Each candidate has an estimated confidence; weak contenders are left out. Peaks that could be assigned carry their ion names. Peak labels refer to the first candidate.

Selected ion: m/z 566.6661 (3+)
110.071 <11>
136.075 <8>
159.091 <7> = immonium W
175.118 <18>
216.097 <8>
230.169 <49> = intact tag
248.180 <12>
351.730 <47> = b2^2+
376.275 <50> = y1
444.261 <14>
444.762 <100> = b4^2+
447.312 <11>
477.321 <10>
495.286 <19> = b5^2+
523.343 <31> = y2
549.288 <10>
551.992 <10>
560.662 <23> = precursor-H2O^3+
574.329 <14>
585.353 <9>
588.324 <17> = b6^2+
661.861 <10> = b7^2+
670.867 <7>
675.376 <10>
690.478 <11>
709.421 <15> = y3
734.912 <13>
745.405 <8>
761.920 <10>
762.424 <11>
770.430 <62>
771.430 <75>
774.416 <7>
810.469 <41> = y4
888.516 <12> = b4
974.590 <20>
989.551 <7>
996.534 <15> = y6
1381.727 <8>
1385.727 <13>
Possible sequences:
* [+229.1629]-K[+229.1629]DADTWFK[+229.1629], 0.99
Elemental formula: C71[13C]12H127N14[15N]3O20 | Theoretical neutral mass: 1696.9757 Da | Bonds covered: 5 of 7 | Taxon: Felis catus | Neutral mass: 1696.976 Da | Residues whose order the peaks leave open: K1-D2, A3-D4

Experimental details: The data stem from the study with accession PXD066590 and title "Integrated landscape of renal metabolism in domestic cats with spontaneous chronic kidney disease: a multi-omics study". This one is from Felis catus. Sample details: material: kidney cortex. Protein digestion was performed with trypsin. Spectra from Orbitrap Fusion Lumos.